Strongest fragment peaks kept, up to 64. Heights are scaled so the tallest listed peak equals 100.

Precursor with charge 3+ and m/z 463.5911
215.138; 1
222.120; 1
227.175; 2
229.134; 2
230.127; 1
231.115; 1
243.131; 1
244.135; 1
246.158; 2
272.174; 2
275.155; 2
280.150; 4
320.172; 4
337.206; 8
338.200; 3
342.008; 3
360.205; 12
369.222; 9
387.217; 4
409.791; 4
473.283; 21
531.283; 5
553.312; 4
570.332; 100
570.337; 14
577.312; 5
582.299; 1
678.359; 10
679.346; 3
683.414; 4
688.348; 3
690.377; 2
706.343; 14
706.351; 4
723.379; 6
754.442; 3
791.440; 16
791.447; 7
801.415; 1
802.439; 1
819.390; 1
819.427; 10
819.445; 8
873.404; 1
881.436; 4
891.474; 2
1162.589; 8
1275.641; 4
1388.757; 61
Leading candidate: RYKEELPINAR, 99%
Mods: none
Formula: C61H101N19O18
Calculated mass: 1387.7572 Da
Mass error: -4.1 ppm
Bonds covered: 7 of 10
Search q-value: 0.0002
Precursor neutral mass: 1387.751 Da
Peaks accounted for: 246.158 [y2], 360.205 [y3], 473.283 [y4], 570.337 [y5], 683.414 [y6], 320.172 [b2], 577.312 [b4], 706.351 [b5], 819.427 [b6], 553.312 [y5-NH3], 280.150 [b4-H2O^2+], 688.348 [b5-H2O], 801.415 [b6-H2O], 678.359 [a5], 791.440 [a6], 1388.757 [parent]

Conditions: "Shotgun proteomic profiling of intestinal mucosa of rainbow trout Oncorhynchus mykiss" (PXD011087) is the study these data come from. The sample is from Oncorhynchus mykiss. Experimental condition: material: posterior intestinal mucosa; treatment: mock exposure (sterile tryptic soya broth); time: 3 days post exposure; extract: FASP tryptic digest. Proteolysis was carried out with trypsin. Instrument for these spectra: TripleTOF 5600.